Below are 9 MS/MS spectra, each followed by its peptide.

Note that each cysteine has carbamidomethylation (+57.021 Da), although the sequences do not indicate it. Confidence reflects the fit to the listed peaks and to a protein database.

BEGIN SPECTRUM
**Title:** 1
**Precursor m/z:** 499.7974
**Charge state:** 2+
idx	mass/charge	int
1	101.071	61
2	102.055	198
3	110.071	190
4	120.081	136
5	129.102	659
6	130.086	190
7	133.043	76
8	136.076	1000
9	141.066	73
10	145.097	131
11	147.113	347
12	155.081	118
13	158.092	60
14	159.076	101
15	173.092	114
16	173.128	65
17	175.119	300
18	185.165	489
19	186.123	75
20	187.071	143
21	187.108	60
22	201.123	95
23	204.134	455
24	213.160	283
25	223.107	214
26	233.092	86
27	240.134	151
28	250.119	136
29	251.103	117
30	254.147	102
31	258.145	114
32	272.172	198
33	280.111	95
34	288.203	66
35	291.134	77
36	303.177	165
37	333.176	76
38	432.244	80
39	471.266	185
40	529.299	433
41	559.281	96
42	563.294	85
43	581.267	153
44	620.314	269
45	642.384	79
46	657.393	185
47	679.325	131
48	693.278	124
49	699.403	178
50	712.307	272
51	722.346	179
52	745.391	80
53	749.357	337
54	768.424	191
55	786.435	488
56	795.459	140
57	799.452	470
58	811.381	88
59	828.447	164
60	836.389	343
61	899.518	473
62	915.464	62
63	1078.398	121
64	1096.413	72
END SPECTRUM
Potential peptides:
* VLEKPLDGK (99%)
PTMs: none; Theoretical neutral mass: 997.5808 Da; Intensity explained: 38%; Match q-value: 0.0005; Residues the ladder does not order: L6-D7
Fragment ions:
147.113	y_1
204.134	y_2
432.244	y_4
529.299	y_5
657.393	y_6
786.435	y_7
899.518	y_8
213.160	b_2
795.459	b_7
129.102	y_1-H2O
130.086	y_1-NH3
186.123	y_2-H2O
187.108	y_2-NH3
768.424	y_7-H2O
185.165	a_2
102.055	E immonium

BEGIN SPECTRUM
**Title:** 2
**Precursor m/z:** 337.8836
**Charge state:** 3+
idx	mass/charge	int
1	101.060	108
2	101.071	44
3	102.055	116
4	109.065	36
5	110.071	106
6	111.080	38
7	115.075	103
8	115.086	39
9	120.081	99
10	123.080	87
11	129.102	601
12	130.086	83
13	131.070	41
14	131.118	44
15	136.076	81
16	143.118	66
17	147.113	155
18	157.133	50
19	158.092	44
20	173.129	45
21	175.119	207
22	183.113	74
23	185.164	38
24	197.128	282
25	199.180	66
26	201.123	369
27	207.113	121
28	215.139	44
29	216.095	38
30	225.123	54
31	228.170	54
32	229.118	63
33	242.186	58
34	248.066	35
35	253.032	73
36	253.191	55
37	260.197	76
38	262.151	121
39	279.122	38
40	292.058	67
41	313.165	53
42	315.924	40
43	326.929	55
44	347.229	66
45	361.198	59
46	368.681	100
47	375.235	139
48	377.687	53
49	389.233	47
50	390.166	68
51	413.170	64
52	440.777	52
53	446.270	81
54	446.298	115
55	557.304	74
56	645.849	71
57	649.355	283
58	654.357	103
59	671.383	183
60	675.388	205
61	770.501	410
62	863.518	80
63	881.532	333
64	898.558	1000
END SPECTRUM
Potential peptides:
* LKVPQALSR (90%)
PTMs: none; Theoretical neutral mass: 1010.6237 Da; Intensity explained: 14%; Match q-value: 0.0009; Residues the ladder does not order: L1-K2, P4-Q5
Fragment ions:
175.119	y_1
262.151	y_2
375.235	y_3
446.270	y_4
671.383	y_6
242.186	b_2
158.092	y_1-NH3
557.304	y_5-NH3
654.357	y_6-NH3
101.071	Q immonium

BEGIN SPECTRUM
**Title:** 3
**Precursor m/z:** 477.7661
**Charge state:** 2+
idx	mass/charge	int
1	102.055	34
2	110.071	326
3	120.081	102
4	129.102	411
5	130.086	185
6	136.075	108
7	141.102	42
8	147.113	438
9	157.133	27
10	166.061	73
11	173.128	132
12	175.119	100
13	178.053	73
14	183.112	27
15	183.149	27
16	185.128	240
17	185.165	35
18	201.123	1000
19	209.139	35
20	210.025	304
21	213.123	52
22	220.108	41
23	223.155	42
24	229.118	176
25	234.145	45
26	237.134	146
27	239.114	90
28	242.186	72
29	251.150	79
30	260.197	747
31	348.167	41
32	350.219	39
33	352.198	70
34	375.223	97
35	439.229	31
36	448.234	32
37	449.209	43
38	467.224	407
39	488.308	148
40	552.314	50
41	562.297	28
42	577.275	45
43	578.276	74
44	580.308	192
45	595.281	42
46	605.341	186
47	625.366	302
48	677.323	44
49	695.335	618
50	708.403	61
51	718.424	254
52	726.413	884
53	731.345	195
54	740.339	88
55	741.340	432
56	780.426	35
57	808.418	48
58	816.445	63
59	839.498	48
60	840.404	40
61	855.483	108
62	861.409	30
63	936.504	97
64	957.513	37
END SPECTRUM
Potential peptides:
* DITHLDLK (99%)
PTMs: none; Theoretical neutral mass: 953.5182 Da; Intensity explained: 66%; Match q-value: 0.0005; Residues the ladder does not order: none
Fragment ions:
147.113	y_1
260.197	y_2
375.223	y_3
488.308	y_4
625.366	y_5
726.413	y_6
839.498	y_7
229.118	b_2
467.224	b_4
580.308	b_5
695.335	b_6
808.418	b_7
129.102	y_1-H2O
130.086	y_1-NH3
242.186	y_2-H2O
708.403	y_6-H2O
449.209	b_4-H2O
562.297	b_5-H2O
677.323	b_6-H2O
201.123	a_2
439.229	a_4
552.314	a_5
780.426	a_7
223.155	int HL-CO
239.114	int TH
251.150	int HL
352.198	int ITH
110.071	H immonium

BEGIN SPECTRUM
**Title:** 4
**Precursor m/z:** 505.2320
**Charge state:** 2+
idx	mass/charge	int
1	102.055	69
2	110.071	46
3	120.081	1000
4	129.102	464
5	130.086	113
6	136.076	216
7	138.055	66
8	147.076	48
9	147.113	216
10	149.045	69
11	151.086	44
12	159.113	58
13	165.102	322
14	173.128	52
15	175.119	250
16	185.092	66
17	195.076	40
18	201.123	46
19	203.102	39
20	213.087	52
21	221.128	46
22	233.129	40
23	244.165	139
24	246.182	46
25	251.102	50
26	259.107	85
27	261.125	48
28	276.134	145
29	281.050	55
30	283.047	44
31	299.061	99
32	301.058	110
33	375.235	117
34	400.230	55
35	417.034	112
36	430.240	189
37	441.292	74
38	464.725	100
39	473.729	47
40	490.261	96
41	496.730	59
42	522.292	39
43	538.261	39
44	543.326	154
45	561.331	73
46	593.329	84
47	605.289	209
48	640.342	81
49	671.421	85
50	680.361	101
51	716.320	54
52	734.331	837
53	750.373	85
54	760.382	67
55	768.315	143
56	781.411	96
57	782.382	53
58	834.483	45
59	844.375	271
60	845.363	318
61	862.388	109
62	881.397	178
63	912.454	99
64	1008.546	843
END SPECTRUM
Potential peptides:
* FQEDDSLR (99%)
PTMs: none; Theoretical neutral mass: 1008.4512 Da; Intensity explained: 39%; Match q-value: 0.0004; Residues the ladder does not order: S6-L7
Fragment ions:
175.119	y_1
375.235	y_3
490.261	y_4
605.289	y_5
734.331	y_6
862.388	y_7
276.134	b_2
716.320	y_6-H2O
844.375	y_7-H2O
845.363	y_7-NH3
259.107	b_2-NH3
102.055	E immonium
120.081	F immonium

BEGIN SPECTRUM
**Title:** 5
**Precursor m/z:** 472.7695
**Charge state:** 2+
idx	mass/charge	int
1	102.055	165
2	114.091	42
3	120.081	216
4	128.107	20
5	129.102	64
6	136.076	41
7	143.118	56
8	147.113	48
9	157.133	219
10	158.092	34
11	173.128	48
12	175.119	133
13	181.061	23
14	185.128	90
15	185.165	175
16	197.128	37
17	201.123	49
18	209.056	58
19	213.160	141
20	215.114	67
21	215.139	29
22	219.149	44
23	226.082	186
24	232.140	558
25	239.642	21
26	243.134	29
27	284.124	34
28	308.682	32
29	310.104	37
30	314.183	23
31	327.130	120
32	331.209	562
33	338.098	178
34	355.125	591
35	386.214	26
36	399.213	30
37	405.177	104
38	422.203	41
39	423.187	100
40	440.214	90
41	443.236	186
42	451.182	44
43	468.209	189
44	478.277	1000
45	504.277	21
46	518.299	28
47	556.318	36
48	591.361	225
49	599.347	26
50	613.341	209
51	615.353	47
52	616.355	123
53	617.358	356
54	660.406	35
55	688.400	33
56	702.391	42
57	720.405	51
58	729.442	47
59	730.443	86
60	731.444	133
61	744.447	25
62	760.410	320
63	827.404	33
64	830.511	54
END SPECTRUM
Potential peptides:
* AIFGLGPNR (99%)
PTMs: none; Theoretical neutral mass: 943.5240 Da; Intensity explained: 19%; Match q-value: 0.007; Residues the ladder does not order: A1-I2, P7-N8
Fragment ions:
175.119	y_1
386.214	y_3
443.236	y_4
556.318	y_5
613.341	y_6
760.410	y_7
185.128	b_2
158.092	y_1-NH3
314.183	b_3-H2O
157.133	a_2
120.081	F immonium

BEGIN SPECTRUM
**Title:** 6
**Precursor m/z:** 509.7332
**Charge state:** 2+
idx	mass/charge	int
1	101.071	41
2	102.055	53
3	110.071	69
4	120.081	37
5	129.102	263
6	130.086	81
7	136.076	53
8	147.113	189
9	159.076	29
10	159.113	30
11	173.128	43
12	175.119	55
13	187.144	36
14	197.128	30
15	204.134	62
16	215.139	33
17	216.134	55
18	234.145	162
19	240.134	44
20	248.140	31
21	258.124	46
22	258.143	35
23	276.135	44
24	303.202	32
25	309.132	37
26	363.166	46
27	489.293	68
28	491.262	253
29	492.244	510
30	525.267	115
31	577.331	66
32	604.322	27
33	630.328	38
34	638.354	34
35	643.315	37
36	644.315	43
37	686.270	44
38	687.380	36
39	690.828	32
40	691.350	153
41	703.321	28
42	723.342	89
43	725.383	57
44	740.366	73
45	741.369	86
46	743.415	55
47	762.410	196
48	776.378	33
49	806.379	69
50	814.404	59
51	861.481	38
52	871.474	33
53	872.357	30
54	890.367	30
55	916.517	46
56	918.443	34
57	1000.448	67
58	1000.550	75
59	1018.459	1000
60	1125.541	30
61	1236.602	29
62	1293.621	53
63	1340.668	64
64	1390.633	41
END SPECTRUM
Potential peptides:
* (-17.03)-QTDSDRWK (90%)
PTMs: cyclisation to pyroglutamate on the N-terminus; Theoretical neutral mass: 1017.4516 Da; Intensity explained: 36%; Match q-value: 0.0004; Residues the ladder does not order: Q1-T2
Fragment ions:
147.113	y_1
489.293	y_3
604.322	y_4
691.350	y_5
806.379	y_6
686.270	b_6
872.357	b_7
129.102	y_1-H2O
130.086	y_1-NH3
1018.459	precursor
101.071	Q immonium

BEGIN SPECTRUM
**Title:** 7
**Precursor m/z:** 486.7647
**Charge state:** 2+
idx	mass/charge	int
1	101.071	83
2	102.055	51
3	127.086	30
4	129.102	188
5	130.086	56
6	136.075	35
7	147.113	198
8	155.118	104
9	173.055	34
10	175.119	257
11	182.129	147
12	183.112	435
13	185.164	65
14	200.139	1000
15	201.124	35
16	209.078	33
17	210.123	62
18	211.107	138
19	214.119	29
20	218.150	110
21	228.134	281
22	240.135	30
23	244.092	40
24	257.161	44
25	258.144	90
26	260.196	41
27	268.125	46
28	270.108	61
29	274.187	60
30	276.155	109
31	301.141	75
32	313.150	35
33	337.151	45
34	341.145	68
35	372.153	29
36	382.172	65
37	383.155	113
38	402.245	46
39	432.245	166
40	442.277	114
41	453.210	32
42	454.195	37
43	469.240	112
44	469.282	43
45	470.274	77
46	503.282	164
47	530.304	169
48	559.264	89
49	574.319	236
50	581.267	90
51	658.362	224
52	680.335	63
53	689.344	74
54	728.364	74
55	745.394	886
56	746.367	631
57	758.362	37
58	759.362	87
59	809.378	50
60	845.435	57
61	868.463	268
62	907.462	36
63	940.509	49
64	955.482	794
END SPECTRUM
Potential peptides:
* NLSQQQVR (99%)
PTMs: none; Theoretical neutral mass: 971.5148 Da; Intensity explained: 37%; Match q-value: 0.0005; Residues the ladder does not order: N1-L2
Fragment ions:
175.119	y_1
274.187	y_2
402.245	y_3
530.304	y_4
658.362	y_5
745.394	y_6
228.134	b_2
257.161	y_2-NH3
728.364	y_6-NH3
210.123	b_2-H2O
211.107	b_2-NH3
200.139	a_2
101.071	Q immonium

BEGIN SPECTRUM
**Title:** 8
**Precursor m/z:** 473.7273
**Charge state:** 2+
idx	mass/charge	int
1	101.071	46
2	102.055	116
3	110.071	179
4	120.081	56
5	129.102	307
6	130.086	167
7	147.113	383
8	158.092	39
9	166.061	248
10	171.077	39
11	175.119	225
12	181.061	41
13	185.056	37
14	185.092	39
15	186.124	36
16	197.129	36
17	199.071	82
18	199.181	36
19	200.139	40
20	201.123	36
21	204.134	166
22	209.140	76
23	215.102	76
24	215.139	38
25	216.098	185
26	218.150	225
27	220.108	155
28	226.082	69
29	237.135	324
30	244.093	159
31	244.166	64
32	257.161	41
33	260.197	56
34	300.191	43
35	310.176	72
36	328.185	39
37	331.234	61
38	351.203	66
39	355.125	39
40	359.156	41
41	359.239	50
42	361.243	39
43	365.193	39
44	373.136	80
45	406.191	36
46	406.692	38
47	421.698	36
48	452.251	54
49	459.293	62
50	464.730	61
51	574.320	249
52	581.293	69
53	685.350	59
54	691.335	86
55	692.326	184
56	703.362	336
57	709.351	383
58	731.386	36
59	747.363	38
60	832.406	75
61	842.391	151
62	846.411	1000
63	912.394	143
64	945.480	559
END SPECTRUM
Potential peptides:
* NEEDQIAK (99%)
PTMs: none; Theoretical neutral mass: 945.4403 Da; Intensity explained: 33%; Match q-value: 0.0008; Residues the ladder does not order: none
Fragment ions:
147.113	y_1
218.150	y_2
331.234	y_3
459.293	y_4
574.320	y_5
703.362	y_6
832.406	y_7
244.093	b_2
373.136	b_3
129.102	y_1-H2O
130.086	y_1-NH3
200.139	y_2-H2O
201.123	y_2-NH3
685.350	y_6-H2O
226.082	b_2-H2O
355.125	b_3-H2O
216.098	a_2
101.071	Q immonium
102.055	E immonium

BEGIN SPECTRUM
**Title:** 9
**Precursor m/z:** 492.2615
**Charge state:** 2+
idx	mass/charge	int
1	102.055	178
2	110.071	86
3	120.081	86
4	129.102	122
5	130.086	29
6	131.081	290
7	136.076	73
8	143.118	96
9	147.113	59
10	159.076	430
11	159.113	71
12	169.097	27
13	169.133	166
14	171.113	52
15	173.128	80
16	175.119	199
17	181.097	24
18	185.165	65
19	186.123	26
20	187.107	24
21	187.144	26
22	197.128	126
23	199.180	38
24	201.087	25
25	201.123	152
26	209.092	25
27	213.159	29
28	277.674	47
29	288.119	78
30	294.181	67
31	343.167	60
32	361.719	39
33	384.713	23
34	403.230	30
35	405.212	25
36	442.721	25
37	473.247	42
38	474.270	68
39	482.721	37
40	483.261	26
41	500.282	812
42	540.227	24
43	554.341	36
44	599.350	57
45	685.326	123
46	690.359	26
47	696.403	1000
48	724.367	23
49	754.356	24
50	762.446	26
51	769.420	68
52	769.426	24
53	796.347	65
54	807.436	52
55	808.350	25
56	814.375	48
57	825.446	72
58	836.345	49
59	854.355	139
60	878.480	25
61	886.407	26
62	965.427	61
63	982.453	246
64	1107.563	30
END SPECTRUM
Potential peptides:
* SAEPVPLDR (99%)
PTMs: none; Theoretical neutral mass: 982.5084 Da; Intensity explained: 58%; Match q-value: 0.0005; Residues the ladder does not order: S1-A2, L7-D8
Fragment ions:
175.119	y_1
403.230	y_3
500.282	y_4
599.350	y_5
696.403	y_6
825.446	y_7
159.076	b_2
288.119	b_3
807.436	y_7-H2O
878.480	y_8-H2O
131.081	a_2
169.133	int PV-CO
197.128	int PV
201.087	int AE
294.181	int PVP
102.055	E immonium

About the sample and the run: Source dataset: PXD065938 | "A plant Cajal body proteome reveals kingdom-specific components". Sample species: Nicotiana benthamiana. Protein digestion was performed with trypsin. Charge deconvolution was applied to those fragments whose charge was readable.